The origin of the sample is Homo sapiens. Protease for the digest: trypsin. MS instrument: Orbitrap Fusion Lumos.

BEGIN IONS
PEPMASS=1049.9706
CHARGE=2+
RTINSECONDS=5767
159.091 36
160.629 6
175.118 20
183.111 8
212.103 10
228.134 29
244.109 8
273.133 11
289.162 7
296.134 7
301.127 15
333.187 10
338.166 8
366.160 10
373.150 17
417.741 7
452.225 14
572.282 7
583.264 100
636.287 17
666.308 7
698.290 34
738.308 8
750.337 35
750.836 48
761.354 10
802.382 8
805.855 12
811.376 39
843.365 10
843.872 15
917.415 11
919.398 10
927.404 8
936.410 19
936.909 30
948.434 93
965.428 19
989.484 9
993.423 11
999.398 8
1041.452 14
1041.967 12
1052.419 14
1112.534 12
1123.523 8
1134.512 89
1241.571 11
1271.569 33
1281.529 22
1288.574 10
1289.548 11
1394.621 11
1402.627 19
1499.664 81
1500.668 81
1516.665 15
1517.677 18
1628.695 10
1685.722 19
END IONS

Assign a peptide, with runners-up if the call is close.
LNWGEPMHWHLDMYNR
Match confidence: 99%

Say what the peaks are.
159.091,imm(W)
175.118,y1
228.134,b2
244.109,internal-WG
273.133,internal-NW-28
289.162,y2
301.127,internal-NW
366.160,internal-PMH
373.150,internal-WGE
452.225,y3
583.264,y4
636.287,y9^2+
698.290,y5
750.337,y11^2+
750.836,y11^2+ 13C
802.382,internal-PMHWHL
805.855,y12-18^2+
811.376,y6
843.365,y13^2+
843.872,y13^2+ 13C
927.404,y14-18^2+
936.410,y14^2+
936.909,y14^2+ 13C
948.434,y7
965.428,b8
993.423,y15^2+
1041.452,precursor-17^2+
1134.512,y8
1271.569,y9
1288.574,b10
1402.627,y10
1499.664,y11
1500.668,y11 13C
1516.665,b12
1517.677,b12 13C
1628.695,y12
1685.722,y13

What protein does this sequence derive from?
NADH dehydrogenase [ubiquinone] 1 beta subcomplex subunit 8, mitochondrial (NDUFB8, O95169), residues 99 to 114.

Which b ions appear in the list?
b2, b8, b10 and b12.